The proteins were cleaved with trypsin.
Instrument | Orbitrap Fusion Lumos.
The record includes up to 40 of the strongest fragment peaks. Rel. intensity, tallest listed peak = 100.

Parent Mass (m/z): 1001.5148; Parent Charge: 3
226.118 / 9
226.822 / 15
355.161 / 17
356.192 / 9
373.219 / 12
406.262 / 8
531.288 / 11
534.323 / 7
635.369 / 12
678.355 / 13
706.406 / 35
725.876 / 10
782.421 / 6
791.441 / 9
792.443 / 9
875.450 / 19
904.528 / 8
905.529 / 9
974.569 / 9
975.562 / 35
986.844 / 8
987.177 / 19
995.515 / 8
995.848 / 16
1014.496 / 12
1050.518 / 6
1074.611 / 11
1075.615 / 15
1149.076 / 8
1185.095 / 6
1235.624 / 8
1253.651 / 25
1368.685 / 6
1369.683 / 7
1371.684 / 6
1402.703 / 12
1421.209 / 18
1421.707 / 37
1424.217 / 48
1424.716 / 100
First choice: (tmtpro)-TQTAPVATPQELADYDAIIFGTPTR with a sodium ion in place of a proton (+21.982 Da) (unlocalised) [strong]
Identified fragments: 226.118 = int PQ, 356.192 = y3-NH3, 373.219 = y3, 406.262 = b1, 531.288 = y5, 534.323 = b2, 635.369 = b3, 678.355 = y6, 706.406 = b4, 791.441 = y7, 792.443 = y7 13C, 904.528 = y8, 905.529 = y8 13C, 975.562 = y9, 995.515 = prec-H2O(3+), 995.848 = prec-NH3(3+), 1074.611 = b8, 1149.076 = y21(2+), 1253.651 = y11, 1368.685 = y12, 1369.683 = y12 13C, 1421.707 = y13-H2O